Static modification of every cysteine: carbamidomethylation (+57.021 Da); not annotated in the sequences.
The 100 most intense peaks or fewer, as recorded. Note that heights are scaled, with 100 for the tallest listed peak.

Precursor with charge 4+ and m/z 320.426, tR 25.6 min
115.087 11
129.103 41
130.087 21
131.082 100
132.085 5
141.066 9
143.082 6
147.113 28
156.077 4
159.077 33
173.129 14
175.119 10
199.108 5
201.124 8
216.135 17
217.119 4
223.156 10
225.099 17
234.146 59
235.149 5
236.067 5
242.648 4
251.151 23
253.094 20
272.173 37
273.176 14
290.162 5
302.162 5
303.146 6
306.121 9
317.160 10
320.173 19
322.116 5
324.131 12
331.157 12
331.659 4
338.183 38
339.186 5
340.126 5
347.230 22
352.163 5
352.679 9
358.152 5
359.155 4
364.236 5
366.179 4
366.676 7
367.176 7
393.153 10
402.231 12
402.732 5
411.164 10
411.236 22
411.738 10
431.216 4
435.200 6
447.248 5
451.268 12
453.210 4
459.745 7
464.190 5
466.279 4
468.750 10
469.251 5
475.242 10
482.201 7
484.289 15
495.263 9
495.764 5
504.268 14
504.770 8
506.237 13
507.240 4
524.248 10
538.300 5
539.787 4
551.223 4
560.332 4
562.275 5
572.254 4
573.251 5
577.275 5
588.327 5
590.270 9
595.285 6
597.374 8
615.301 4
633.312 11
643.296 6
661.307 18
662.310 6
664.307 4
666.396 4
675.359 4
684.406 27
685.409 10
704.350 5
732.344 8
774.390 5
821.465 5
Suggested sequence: LSAADHSLHLSK
Confidence in the match: high
Modifications: none
Calculated mass: 1277.6728 Da
Intensity explained: 49%
Bonds covered: 10 of 11
Source protein: thioredoxin-dependent peroxiredoxin (Prdx4, A0A9J7GJH0)
Organism: Cricetulus griseus
Precursor neutral mass: 1277.675 Da
Order not shown by the fragments: L1-S2
Fragment annotation: y1 (147.113), y2 (234.146), y3 (347.230), y4 (484.289), y4++ (242.648), y5 (597.374), y6 (684.406), y7 (821.465), y7++ (411.236), y8++ (468.750), y9++ (504.268), y10++ (539.787), b2 (201.124), b6 (595.285), y1-H2O (129.103), y1-NH3 (130.087), y2-H2O (216.135), y2-NH3 (217.119), y4-H2O (466.279), y6-H2O (666.396), y7-H2O++ (402.231), y8-H2O++ (459.745), y9-H2O++ (495.263), b6-H2O (577.275), b7-H2O (664.307), a2 (173.129), internal HSL-H2O (320.173), internal DHS-H2O (322.116), internal ADH (324.131), internal HSL (338.183), internal DHS (340.126), internal LHL (364.236), internal ADHS (411.164), internal SLHL (451.268), internal DHSL (453.210), internal HSLH (475.242), y2 iso1 (235.149), internal HSL iso1 (339.186), y7-H2O++ iso1 (402.732), y7++ iso1 (411.738), y8++ iso1 (469.251), y9-H2O++ iso1 (495.764), y9++ iso1 (504.770), y6 iso1 (685.409)

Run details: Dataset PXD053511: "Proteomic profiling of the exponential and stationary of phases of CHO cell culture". Source species: Cricetulus griseus. Recorded for this sample: strain: CHO-K1GS (non-antibody producing); material: cell pellet; medium: CD FortiCHO with 4 mM L-glutamine; treatment: cycloheximide before harvest; dose: 100 µg/ml for 5 min; time: 96 h (exponential phase). Cleaved with trypsin. Run on Orbitrap Eclipse, fragmented with HCD.